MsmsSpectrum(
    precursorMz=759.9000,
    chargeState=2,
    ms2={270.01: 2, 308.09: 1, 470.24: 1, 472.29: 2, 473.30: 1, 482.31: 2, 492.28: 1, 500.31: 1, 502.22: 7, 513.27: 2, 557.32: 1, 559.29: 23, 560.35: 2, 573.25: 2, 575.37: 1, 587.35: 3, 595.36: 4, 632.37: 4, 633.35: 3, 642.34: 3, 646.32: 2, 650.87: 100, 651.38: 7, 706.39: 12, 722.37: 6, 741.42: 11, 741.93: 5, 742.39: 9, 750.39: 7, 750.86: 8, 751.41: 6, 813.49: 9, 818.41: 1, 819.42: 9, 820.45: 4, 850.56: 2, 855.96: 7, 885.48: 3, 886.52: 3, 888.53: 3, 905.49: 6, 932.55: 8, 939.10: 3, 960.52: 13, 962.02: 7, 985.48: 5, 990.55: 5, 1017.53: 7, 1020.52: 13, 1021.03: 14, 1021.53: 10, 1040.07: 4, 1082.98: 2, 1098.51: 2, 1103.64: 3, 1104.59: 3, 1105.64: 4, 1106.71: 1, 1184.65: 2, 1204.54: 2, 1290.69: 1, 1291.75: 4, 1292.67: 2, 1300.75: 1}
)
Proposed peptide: FAPGDVLLFGPETR
Reliability: very likely, 90%
PTMs: none
Calculated mass: 1517.7878 Da
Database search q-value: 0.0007
From protein: tRNA (cytidine(34)-2'-O)-methyltransferase (trmL, A0A1E7YTF1)
Position in protein: 105-118
Taxon: Acidithiobacillus caldus
Order not shown by the fragments: F1-A2, P3-V6, P11-R14
Assigned peaks: 502.22 (y4), 559.29 (y5), 706.39 (y6), 819.42 (y7), 932.55 (y8), 650.87 (y12++), 587.35 (b6), 813.49 (b8), 960.52 (b9), 1017.53 (b10), 470.24 (b5-H2O), 750.86 (precursor-H2O++), 560.35 (y5 iso1), 820.45 (y7 iso1)

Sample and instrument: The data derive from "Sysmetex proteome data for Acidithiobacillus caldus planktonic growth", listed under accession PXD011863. Sample organism: Acidithiobacillus caldus. Recorded for this sample: material: planktonic cells. Proteins were digested with trypsin. The mass spectrometer used for acquisition was LTQ Orbitrap Elite. Fragment masses are of low resolution, good to about 0.5 m/z.